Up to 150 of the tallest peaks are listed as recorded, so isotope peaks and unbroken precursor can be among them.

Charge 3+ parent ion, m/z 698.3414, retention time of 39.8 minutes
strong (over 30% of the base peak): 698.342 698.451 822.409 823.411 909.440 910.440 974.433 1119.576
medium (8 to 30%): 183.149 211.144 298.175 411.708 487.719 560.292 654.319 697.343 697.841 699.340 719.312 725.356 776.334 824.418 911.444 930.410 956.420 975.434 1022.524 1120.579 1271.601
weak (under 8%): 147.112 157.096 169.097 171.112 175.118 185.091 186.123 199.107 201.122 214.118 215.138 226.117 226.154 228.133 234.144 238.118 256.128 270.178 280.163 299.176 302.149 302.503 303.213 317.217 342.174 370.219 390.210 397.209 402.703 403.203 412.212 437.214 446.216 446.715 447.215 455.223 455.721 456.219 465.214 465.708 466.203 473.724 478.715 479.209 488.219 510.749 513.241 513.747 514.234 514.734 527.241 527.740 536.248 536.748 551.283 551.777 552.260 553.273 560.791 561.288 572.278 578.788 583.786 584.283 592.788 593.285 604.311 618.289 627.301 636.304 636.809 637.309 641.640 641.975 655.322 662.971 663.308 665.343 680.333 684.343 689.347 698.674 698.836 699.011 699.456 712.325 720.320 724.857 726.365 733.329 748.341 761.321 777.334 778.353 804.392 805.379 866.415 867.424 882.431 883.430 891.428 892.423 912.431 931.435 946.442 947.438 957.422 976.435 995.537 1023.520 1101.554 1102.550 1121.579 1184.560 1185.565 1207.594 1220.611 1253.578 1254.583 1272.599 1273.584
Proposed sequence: NVRDSM[+15.9949]GPTPLSPATYTNR
Reliability: 99%
Alternatives: nothing close
Modified residues: oxidation on M6; Molecular formula: C87H141N27O31S; Precursor error: +0.8 ppm; From protein: Uncharacterized protein (A0A7M7Q3P4); Residues: 818-836; Measured neutral mass: 2092.002 Da
Ions assigned:
157.096,int SP-CO
169.097,int PA
171.112,int PT-CO
175.118,y1
183.149,int PL-CO
185.091,int SP
186.123,a2
199.107,int PT
201.122,int LS
211.144,int PL
214.118,b2
238.118,int GPT-H2O
256.128,int GPT
280.163,int PLS-H2O
298.175,int PLS
299.176,int PLS isotope
370.219,b3
390.210,y3
402.703,y7-H2O++
403.203,y7-H2O++ isotope
411.708,y7++
412.212,y7++ isotope
446.216,y8-H2O++
446.715,y8-H2O++ isotope
447.215,y8-H2O++ 2nd isotope
455.223,y8++
455.721,y8++ isotope
456.219,y8++ 2nd isotope
478.715,b9-H2O++
479.209,b9-NH3++
487.719,b9++
488.219,b9++ isotope
527.241,b10-H2O++
527.740,b10-H2O++ isotope
536.248,b10++
536.748,b10++ isotope
551.283,y10-H2O++
551.777,y10-NH3++
553.273,y4
560.292,y10++
560.791,y10++ isotope
561.288,y10++ 2nd isotope
572.278,b5
583.786,b11-H2O++
584.283,b11-H2O++ isotope
592.788,b11++
593.285,b11++ isotope
627.301,b12-H2O++
636.304,b12++
636.809,b12++ isotope
637.309,b12++ 2nd isotope
654.319,y5
655.322,y5 isotope
698.342,p+++
698.674,p+++ isotope
699.011,p+++ 2nd isotope
719.312,b6
720.320,b6 isotope
725.356,y6
726.365,y6 isotope
748.341,a7
776.334,b7
777.334,b7 isotope
804.392,y7-H2O
805.379,y7-NH3
822.409,y7
823.411,y7 isotope
824.418,y7 2nd isotope
891.428,y8-H2O
909.440,y8
910.440,b9-CH4SO
911.444,b9-CH4SO isotope
931.435,y17-H2O++
946.442,a9
947.438,a9 isotope
956.420,b9-H2O
957.422,b9-H2O isotope
974.433,b9
975.434,b9 isotope
976.435,b9 2nd isotope
1022.524,y9
1023.520,y9 isotope
1102.550,y10-NH3
1119.576,y10
1120.579,b11-CH4SO
1121.579,b11-CH4SO isotope
1184.560,b11
1185.565,b11 isotope
1271.601,b12
1272.599,b12 isotope

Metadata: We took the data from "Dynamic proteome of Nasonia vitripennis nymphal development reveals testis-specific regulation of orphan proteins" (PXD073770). Origin (species): Nasonia vitripennis. The protein sample was treated with trypsin for digestion. Data were collected on Q Exactive HF.